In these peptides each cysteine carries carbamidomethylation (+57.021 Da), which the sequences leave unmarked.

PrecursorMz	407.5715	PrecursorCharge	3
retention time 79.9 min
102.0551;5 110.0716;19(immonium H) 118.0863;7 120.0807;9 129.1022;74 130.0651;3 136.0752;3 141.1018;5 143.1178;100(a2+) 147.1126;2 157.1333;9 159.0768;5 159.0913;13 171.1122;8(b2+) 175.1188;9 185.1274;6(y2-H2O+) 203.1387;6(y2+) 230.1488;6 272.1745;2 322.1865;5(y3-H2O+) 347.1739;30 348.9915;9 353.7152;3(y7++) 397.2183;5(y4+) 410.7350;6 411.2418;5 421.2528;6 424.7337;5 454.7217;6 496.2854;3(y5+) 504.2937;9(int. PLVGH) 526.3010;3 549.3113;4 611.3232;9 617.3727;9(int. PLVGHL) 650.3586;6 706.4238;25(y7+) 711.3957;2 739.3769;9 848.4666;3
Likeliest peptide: GIDTKPLVGHLA
Reliability: good, 85%
Also possible: none of these, speculative, 15%
Monoisotopic mass: 1219.6925 Da | Backbone bonds with an ion: 5 of 11 | Specificity: one end was not made by the enzyme

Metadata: Digestion was done with trypsin. MS2 spectra: HCD, acquired on Q Exactive HF.